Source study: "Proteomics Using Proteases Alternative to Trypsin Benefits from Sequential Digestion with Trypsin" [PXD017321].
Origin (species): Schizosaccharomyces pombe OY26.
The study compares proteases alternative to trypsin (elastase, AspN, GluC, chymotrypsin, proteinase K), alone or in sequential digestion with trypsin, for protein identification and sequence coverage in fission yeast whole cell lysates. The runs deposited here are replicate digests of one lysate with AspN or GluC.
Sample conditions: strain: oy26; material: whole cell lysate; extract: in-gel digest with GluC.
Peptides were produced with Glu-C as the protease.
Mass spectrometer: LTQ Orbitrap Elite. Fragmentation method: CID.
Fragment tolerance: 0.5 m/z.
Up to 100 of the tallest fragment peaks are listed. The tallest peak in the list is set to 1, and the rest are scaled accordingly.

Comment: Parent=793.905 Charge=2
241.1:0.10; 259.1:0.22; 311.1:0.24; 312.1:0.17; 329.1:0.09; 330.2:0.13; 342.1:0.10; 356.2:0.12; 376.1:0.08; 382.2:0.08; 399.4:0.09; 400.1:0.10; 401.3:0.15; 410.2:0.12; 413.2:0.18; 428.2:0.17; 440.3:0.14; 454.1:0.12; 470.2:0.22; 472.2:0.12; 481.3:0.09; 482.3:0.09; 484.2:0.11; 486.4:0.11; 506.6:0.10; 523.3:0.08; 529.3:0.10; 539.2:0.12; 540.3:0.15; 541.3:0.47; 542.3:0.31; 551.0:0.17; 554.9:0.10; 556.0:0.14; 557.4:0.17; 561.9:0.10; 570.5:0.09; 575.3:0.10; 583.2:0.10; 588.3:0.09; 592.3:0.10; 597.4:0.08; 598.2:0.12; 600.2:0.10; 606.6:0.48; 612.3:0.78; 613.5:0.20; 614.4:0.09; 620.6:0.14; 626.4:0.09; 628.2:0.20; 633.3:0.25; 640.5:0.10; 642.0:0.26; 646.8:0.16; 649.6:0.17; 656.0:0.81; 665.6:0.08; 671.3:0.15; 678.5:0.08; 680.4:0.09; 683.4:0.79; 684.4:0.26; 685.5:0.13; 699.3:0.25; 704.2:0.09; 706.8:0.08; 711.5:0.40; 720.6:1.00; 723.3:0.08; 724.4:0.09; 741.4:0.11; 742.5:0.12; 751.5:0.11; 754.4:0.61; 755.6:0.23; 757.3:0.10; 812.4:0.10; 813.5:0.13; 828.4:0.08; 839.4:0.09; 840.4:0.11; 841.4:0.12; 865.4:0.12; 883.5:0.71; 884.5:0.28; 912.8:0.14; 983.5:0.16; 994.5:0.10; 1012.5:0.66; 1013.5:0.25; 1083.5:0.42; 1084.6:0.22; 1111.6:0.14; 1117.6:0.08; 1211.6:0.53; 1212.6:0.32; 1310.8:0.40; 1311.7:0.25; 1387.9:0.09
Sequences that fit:
1. AKKAAAAAAEEAQVEE [0.99]
Mods: none
Calculated mass: 1585.7948 Da
Bonds covered: 12 of 15
Protein match: Small ribosomal subunit protein uS2A (rps001, Q9Y7L8)
Measured neutral mass: 1585.795 Da
Fragment ions: b15++ 720.6, b14++ 656.0, b8 683.4, b7 612.3, b10 883.5, b11 1012.5, b9 754.4, b13 1211.6, b6 541.3, b12 1083.5, b14 1310.8, b13 iso1 1212.6, b10 iso1 884.5, b8 iso1 684.4, b11 iso1 1013.5, b14 iso1 1311.7, b3-NH3 311.1, b9 iso1 755.6, b5 470.2, b12 iso1 1084.6, b7 iso1 613.5, b10-H2O 865.4, y5 575.3, b11-H2O 994.5, b4 399.4, y6 704.2, b6-H2O 523.3, b4-NH3 382.2, y11 1117.6, y3 376.1